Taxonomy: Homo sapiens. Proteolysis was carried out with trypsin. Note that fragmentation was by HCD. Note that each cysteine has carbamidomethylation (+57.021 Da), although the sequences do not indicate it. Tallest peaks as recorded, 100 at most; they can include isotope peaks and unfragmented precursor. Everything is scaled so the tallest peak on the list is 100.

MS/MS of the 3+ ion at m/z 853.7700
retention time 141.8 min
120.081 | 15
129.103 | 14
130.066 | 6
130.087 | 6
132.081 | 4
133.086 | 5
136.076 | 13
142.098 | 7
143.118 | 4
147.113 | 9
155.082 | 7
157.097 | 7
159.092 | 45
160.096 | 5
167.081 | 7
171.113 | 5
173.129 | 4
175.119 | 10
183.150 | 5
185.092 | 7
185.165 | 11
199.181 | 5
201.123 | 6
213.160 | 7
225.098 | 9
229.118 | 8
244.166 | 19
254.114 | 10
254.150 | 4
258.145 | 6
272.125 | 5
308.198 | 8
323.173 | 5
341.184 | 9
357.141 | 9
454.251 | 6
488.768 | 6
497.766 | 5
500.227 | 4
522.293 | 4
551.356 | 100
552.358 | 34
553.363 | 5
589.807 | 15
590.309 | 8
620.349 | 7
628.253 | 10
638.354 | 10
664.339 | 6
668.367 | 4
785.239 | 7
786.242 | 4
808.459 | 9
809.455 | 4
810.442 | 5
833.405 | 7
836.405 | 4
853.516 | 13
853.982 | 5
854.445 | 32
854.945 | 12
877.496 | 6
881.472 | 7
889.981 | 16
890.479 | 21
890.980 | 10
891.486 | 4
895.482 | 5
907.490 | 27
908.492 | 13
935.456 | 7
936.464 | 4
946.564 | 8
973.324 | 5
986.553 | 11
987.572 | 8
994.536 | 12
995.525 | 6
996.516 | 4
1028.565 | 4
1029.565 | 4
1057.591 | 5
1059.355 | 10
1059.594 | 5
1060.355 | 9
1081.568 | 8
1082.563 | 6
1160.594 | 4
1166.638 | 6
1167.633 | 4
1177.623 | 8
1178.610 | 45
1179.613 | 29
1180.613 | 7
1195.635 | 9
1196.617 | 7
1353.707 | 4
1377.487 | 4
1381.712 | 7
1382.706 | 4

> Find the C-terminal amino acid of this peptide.
K = lysine.

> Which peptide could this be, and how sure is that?
#1 PGVSPSIGLSVGSGWPSSPGSDPPLPK, probability 99%

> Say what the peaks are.
y(1)-H2O: 129.103
y(1)-NH3: 130.087
IG-CO internal: 143.118
y(1): 147.113
b(2): 155.082
GV internal: 157.097
imm W: 159.092
imm W M+1: 160.096
SP-H2O internal: 167.081
IG internal: 171.113
SI-CO internal: 173.129
SP internal: 185.092
SI internal: 201.123
y(2): 244.166
SPS-H2O internal: 254.114
b(3): 254.150
SIG internal: 258.145
SPS internal: 272.125
PPL internal: 308.198
b(4)-H2O: 323.173
b(4): 341.184
PGSD internal: 357.141
y(9)^2+: 454.251
y(10)^2+: 497.766
y(5): 551.356
y(5) M+1: 552.358
y(5) M+2: 553.363
y(12)^2+: 589.807
y(12)^2+ M+1: 590.309
b(7)-H2O: 620.349
b(7): 638.354
b(9): 808.459
b(9) M+1: 809.455
y(8): 810.442
b(10): 895.482
y(9): 907.490
y(9) M+1: 908.492
y(11): 1081.568
y(11) M+1: 1082.563
y(12)-H2O: 1160.594
a(14): 1167.633
b(14)-H2O: 1177.623
y(12): 1178.610
y(12) M+1: 1179.613
y(12) M+2: 1180.613
b(14): 1195.635
b(15): 1381.712
b(15) M+1: 1382.706

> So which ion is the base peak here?
The peak at m/z 551.356 is the ion y(5), which here means the last 5 residues (PPLPK), charge 1+.